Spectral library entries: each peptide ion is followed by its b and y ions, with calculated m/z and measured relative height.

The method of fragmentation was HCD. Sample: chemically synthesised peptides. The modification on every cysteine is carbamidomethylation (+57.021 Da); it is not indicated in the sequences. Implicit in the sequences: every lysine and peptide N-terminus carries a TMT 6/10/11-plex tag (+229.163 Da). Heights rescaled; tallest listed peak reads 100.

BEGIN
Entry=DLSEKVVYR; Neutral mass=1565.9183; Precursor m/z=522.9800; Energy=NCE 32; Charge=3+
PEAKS
175.119 / 89 <y1>;
338.182 / 5 <y2>;
345.197 / 37 <b1>;
437.251 / 7 <y3>;
447.292 / 17 <y5 2+>;
458.281 / 13 <b2>;
516.310 / 95 <b5 2+>;
545.313 / 14 <b3>;
555.329 / 14 <y7 2+>;
565.845 / 79 <b6 2+>;
611.871 / 59 <y8 2+>;
615.379 / 100 <b7 2+>;
696.911 / 80 <b8 2+>
END

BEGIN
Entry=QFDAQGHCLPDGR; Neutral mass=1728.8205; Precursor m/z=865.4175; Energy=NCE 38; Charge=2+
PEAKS
175.119 / 17 <y1>;
232.140 / 100 <y2>;
347.167 / 8 <y3>;
358.229 / 27 <b1>;
444.220 / 19 <y4>;
505.297 / 7 <b2>;
507.254 / 13 <b7 2+>;
557.304 / 5 <y5>;
587.269 / 10 <b8 2+>;
620.324 / 44 <b3>;
691.361 / 10 <b4>;
717.335 / 6 <y6>;
819.420 / 13 <b5>;
854.394 / 6 <y7>;
876.441 / 16 <b6>;
911.415 / 6 <y8>;
1013.500 / 13 <b7>;
1110.511 / 23 <y10>;
1173.531 / 7 <b8>;
1286.615 / 4 <b9>;
1372.606 / 5 <y12>;
1498.695 / 5 <b11>
END

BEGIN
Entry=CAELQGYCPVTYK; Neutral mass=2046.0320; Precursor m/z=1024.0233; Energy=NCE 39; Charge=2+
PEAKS
376.276 / 67 <y1>;
390.201 / 48 <b1>;
461.238 / 33 <b2>;
539.339 / 33 <y2>;
590.281 / 100 <b3>;
640.387 / 50 <y3>;
703.365 / 40 <b4>;
739.455 / 5 <y4>;
831.423 / 37 <b5>;
836.508 / 45 <y5>;
888.445 / 32 <b6>;
996.539 / 13 <y6>;
1051.508 / 16 <b7>;
1159.602 / 3 <y7>;
1211.539 / 14 <b8>;
1216.623 / 9 <y8>
END

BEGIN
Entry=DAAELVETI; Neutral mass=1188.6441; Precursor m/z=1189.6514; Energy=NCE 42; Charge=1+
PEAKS
132.102 / 1 <y1>;
233.150 / 1 <y2>;
345.197 / 58 <b1>;
416.234 / 51 <b2>;
487.271 / 61 <b3>;
616.314 / 100 <b4>;
729.398 / 20 <b5>;
828.466 / 4 <b6>;
957.509 / 1 <b7>
END

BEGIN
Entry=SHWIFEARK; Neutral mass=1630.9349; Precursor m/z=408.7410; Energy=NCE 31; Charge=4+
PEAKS
227.634 / 10 <b2 2+>;
302.211 / 49 <y3 2+>;
317.202 / 21 <b1>;
320.674 / 28 <b3 2+>;
366.732 / 8 <y4 2+>;
376.276 / 9 <y1>;
377.216 / 7 <b4 2+>;
439.254 / 2 <y8 3+>;
440.266 / 86 <y5 2+>;
450.750 / 2 <b5 2+>;
454.261 / 83 <b2>;
496.808 / 100 <y6 2+>;
515.271 / 2 <b6 2+>;
589.848 / 35 <y7 2+>;
640.340 / 9 <b3>;
753.424 / 2 <b4>;
879.525 / 1 <y5>
END

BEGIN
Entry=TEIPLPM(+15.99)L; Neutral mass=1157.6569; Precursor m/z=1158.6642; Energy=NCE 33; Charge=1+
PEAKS
279.137 / 3 <y2>;
331.218 / 7 <b1>;
376.190 / 59 <y3>;
460.260 / 85 <b2>;
489.274 / 3 <y4>;
573.345 / 100 <b3>;
586.327 / 10 <y5>;
670.397 / 29 <b4>;
699.411 / 2 <y6>;
783.481 / 68 <b5>;
880.534 / 1 <b6>;
1027.570 / 2 <b7>
END

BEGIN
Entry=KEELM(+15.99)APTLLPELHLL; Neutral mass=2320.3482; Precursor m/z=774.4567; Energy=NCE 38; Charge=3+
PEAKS
245.186 / 4 <y2>;
294.218 / 2 <b1 2+>;
358.739 / 4 <b2 2+>;
382.245 / 22 <y3>;
423.260 / 16 <b3 2+>;
479.802 / 12 <b4 2+>;
495.329 / 5 <y4>;
553.320 / 28 <b5 2+>;
587.428 / 3 <b1>;
588.839 / 42 <b6 2+>;
624.372 / 2 <y5>;
637.365 / 5 <b7 2+>;
687.889 / 67 <b8 2+>;
716.471 / 3 <b2>;
721.424 / 18 <y6>;
744.431 / 100 <b9 2+>;
800.973 / 71 <b10 2+>;
845.513 / 5 <b3>;
914.021 / 15 <b12 2+>;
958.597 / 5 <b4>;
970.563 / 2 <b13 2+>;
1105.633 / 4 <b5>;
1145.693 / 3 <y10>;
1176.670 / 8 <b6>;
1374.770 / 2 <b8>;
1487.854 / 2 <b9>;
1600.938 / 3 <b10>
END

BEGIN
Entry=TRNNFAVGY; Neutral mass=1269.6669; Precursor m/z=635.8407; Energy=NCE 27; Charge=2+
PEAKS
182.081 / 17 <y1>;
239.103 / 26 <y2>;
331.218 / 2 <b1>;
338.171 / 7 <y3>;
358.206 / 8 <b4 2+>;
431.740 / 20 <b5 2+>;
467.259 / 86 <b6 2+>;
487.319 / 2 <b2>;
516.793 / 100 <b7 2+>;
545.304 / 52 <b8 2+>;
601.362 / 2 <b3>;
715.405 / 3 <b4>;
862.473 / 5 <b5>;
933.510 / 26 <b6>;
940.464 / 2 <y8>;
1032.579 / 10 <b7>;
1089.600 / 5 <b8>
END

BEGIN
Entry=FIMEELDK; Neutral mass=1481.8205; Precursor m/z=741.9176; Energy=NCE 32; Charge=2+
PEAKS
376.276 / 100 <y1>;
377.239 / 57 <b1>;
490.323 / 43 <b2>;
491.303 / 21 <y2>;
604.387 / 21 <y3>;
621.363 / 21 <b3>;
733.429 / 36 <y4>;
750.406 / 29 <b4>;
862.472 / 21 <y5>;
879.448 / 29 <b5>;
992.532 / 14 <b6>;
993.512 / 50 <y6>;
1106.596 / 36 <y7>;
1107.559 / 64 <b7>
END

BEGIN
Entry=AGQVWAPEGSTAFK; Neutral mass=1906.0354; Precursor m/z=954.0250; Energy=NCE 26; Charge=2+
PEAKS
301.207 / 12 <b1>;
358.229 / 6 <b2>;
376.276 / 27 <y1>;
486.287 / 30 <b3>;
523.344 / 16 <y2>;
533.293 / 2 <y8 2+>;
585.356 / 55 <b4>;
594.381 / 9 <y3>;
695.429 / 6 <y4>;
771.435 / 49 <b5>;
782.461 / 4 <y5>;
839.482 / 18 <y6>;
842.472 / 91 <b6>;
939.525 / 2 <b7>;
968.525 / 3 <y7>;
1065.578 / 100 <y8>;
1068.568 / 9 <b8>;
1136.615 / 37 <y9>;
1313.669 / 3 <b11>;
1322.694 / 36 <y10>;
1384.706 / 6 <b12>;
1421.763 / 10 <y11>;
1531.774 / 6 <b13>;
1549.821 / 3 <y12>;
1606.843 / 4 <y13>
END

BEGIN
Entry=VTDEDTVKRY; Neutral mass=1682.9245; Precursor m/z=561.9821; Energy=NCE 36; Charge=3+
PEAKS
182.081 / 19 <y1>;
329.239 / 14 <b1>;
338.182 / 3 <y2>;
397.758 / 3 <y4 2+>;
430.286 / 7 <b2>;
448.282 / 100 <y5 2+>;
545.313 / 56 <b3>;
570.317 / 51 <y7 2+>;
627.830 / 5 <y8 2+>;
673.882 / 18 <b8 2+>;
674.356 / 30 <b4>;
678.354 / 23 <y9 2+>;
789.383 / 88 <b5>;
890.430 / 13 <b6>;
895.556 / 4 <y5>;
1355.700 / 8 <y9>
END

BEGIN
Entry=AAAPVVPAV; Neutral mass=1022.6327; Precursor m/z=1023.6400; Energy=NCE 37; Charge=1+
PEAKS
189.123 / 2 <y2>;
286.176 / 16 <y3>;
301.207 / 28 <b1>;
372.244 / 71 <b2>;
385.245 / 2 <y4>;
443.282 / 100 <b3>;
540.334 / 23 <b4>;
639.403 / 49 <b5>;
738.471 / 11 <b6>
END

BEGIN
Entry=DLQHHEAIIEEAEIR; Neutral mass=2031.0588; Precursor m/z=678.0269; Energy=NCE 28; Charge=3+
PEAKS
288.203 / 33 <y2>;
417.246 / 8 <y3>;
430.732 / 42 <b5 2+>;
488.283 / 8 <y4>;
495.254 / 100 <b6 2+>;
530.772 / 92 <b7 2+>;
586.340 / 25 <b3>;
587.314 / 58 <b8 2+>;
617.325 / 8 <y5>;
643.856 / 25 <b9 2+>;
655.341 / 42 <y11 2+>;
708.378 / 17 <b10 2+>;
723.399 / 58 <b4>;
746.368 / 25 <y6>;
772.899 / 17 <b11 2+>;
859.452 / 42 <y7>;
860.458 / 17 <b5>;
872.939 / 17 <b13 2+>;
972.536 / 17 <y8>;
1043.573 / 42 <y9>;
1172.616 / 33 <y10>;
1173.621 / 17 <b8>
END

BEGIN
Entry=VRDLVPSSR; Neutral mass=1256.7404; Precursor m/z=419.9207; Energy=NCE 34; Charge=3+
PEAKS
175.119 / 20 <y1>;
223.622 / 25 <y4 2+>;
243.174 / 12 <b2 2+>;
262.151 / 2 <y2>;
300.687 / 75 <b3 2+>;
329.239 / 3 <b1>;
349.183 / 9 <y3>;
357.229 / 19 <b4 2+>;
406.763 / 35 <b5 2+>;
446.236 / 100 <y4>;
455.290 / 7 <b6 2+>;
465.262 / 1 <y8 2+>;
498.806 / 17 <b7 2+>;
542.322 / 12 <b8 2+>;
545.304 / 9 <y5>;
600.367 / 1 <b3>;
658.388 / 16 <y6>;
713.451 / 2 <b4>;
773.415 / 4 <y7>;
812.519 / 4 <b5>
END